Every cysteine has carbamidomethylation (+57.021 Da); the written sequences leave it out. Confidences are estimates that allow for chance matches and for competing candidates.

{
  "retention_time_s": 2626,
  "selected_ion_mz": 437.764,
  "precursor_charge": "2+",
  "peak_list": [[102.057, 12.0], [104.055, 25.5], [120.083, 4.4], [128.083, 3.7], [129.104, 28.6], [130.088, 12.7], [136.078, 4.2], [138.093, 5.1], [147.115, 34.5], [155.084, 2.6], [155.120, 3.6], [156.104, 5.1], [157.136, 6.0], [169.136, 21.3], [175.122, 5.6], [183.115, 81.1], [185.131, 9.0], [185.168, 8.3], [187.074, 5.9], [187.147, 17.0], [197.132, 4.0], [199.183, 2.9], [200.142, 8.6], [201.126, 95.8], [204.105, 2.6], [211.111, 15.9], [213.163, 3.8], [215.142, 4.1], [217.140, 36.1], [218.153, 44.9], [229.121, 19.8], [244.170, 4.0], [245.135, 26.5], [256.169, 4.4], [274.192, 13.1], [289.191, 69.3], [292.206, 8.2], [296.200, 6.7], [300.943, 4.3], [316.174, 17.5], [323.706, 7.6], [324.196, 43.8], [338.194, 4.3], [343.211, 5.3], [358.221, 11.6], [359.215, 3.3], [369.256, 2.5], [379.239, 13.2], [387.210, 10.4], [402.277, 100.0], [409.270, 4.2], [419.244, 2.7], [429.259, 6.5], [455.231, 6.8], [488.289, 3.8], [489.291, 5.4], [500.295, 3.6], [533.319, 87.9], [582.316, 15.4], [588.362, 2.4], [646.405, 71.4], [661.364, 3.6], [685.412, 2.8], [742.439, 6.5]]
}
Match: EVLMLAAK
P(correct): 99%
Chemical formula: C39H71N9O11S; Calculated mass: 873.4994 Da; Protein: Ribosomal silencing factor RsfS (rsfS, A0A2X0QDF1); Measured neutral mass: 873.513 Da; Residues the ladder does not order: E1-V2
Peaks accounted for: {"a1": 102.06, "imm M": 104.06, "y1-H2O": 129.10, "y1-NH3": 130.09, "y1": 147.12, "internal LA-CO": 157.14, "internal LA": 185.13, "internal VL-CO": 185.17, "y2-H2O": 200.14, "a2": 201.13, "b2-H2O": 211.11, "internal VL": 213.16, "internal LM-CO": 217.14, "y2": 218.15, "b2": 229.12, "internal LM": 245.14, "internal LAA": 256.17, "y3": 289.19, "internal MLA": 316.17, "y6++": 323.71, "b3-H2O": 324.20, "internal LML": 358.22, "internal MLAA": 387.21, "y4": 402.28, "internal LMLA": 429.26, "y5": 533.32, "y6": 646.41}

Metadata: Recorded for this sample: material: bacterial cells; medium: meat simulation medium; time: exponential growth phase. The protease used was trypsin. Data were collected with HCD fragmentation on Q Exactive HF-X.